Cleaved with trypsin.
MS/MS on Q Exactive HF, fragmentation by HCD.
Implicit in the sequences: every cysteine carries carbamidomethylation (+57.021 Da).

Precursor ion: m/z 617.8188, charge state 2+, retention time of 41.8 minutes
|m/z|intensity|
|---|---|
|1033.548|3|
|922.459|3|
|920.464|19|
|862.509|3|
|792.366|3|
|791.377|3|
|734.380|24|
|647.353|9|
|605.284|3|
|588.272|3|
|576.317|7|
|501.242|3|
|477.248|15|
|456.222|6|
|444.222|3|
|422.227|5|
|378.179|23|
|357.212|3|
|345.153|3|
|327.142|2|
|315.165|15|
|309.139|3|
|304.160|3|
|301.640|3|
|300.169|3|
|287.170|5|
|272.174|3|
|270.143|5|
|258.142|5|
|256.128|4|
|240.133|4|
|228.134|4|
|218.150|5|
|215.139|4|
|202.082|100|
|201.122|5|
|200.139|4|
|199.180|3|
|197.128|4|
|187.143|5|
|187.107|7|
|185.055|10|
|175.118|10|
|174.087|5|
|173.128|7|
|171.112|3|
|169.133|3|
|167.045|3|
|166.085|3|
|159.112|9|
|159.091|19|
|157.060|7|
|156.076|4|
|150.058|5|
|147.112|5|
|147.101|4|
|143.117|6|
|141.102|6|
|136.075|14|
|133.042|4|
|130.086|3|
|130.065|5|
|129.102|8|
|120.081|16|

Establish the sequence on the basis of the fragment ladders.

In neutral form, the 2+ precursor at m/z 617.8188 has a mass of 1233.623 Da.

y ions read from the C-terminal end; the starting point is water plus a proton (19.018):
y1 147.112: +128.094 = K
y2 218.150: +71.038 = A
y3 378.179: +160.029 = C(+57.02)
y4 477.248: +99.069 = V
y5 576.317: +99.069 = V
y6 647.353: +71.036 = A
y7 734.380: +87.027 = S
y8 920.464: +186.084 = W
y9 1033.548: +113.084 = L/I
Going from the last y ion to the whole peptide (MH+): 201.08 = a gap (could be N + S, in either order)

b ladder, starting at 1.007 for a proton, read from the N-terminus:
b2 202.082: +201.075 = a gap (could be N + S, in either order)
b3 315.165: +113.083 = L/I
b4 501.242: +186.077 = W
b5 588.272: +87.030 = S

Together the steps give (201.075 Da)LWSAVVCAK, with each open stretch written as its mass. Each L may be isoleucine.

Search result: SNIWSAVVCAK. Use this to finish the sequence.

201.075 Da is SN, whose residues add up to 201.075.
Whole peptide: calculated 1233.618 Da, measured 1233.623.

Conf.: very high
Matched peaks: 147.112 -> y1+; 218.150 -> y2+; 378.179 -> y3+; 477.248 -> y4+; 576.317 -> y5+; 647.353 -> y6+; 734.380 -> y7+; 920.464 -> y8+; 1033.548 -> y9+; 202.082 -> b2+; 315.165 -> b3+; 501.242 -> b4+; 588.272 -> b5+; 129.102 -> y1-H2O+; 130.086 -> y1-NH3+; 200.139 -> y2-H2O+; 201.122 -> y2-NH3+; 185.055 -> b2-NH3+; 174.087 -> a2+; 287.170 -> a3+; 143.117 -> int(AV-CO); 171.112 -> int(AV); 228.134 -> int(NI); 240.133 -> int(SAV-H2O); 258.142 -> int(SAV); 272.174 -> int(IW-CO); 300.169 -> int(IW); 327.142 -> int(WSA-H2O); 345.153 -> int(WSA); 357.212 -> int(SAVV); 444.222 -> int(WSAV); 133.042 -> immonium C(cam); 159.091 -> immonium W